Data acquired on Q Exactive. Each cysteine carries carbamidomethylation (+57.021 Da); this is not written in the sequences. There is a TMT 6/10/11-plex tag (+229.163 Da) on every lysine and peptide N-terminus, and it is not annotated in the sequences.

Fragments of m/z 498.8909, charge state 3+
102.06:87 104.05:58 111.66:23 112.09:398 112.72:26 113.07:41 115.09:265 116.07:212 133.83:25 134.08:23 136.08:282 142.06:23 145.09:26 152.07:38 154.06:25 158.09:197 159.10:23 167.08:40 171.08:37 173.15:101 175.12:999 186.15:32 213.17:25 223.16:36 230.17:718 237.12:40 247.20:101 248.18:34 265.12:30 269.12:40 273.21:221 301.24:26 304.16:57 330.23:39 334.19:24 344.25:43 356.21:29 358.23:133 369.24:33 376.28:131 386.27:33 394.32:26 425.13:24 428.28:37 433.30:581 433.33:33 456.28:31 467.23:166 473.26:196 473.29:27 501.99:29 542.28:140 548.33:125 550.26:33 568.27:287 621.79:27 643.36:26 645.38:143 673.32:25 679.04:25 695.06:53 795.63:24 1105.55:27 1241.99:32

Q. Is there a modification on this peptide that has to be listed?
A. Yes. Reportable: phosphorylation on S3.

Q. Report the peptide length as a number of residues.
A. Length: 9 residues.

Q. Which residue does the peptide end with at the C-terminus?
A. The residue is arginine (R).

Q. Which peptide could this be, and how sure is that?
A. {"QDS(ph)MRTYER": 0.95}

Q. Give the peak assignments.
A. 175.12 = y1, 230.17 = intact tag, 112.09 = immonium R-NH3, 568.27 = y4, 136.08 = immonium Y, 158.09 = y1-NH3, 473.26 = b2, 467.23 = y3, 542.28 = b3-H3PO4, 358.23 = b1, 102.06 = immonium E, 104.05 = immonium M, 304.16 = y2, 330.23 = a1, 550.26 = y4-H2O, 673.32 = b4-H3PO4

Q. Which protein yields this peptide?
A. Tight junction protein ZO-3 (TJP3, O95049), residues 882 to 890.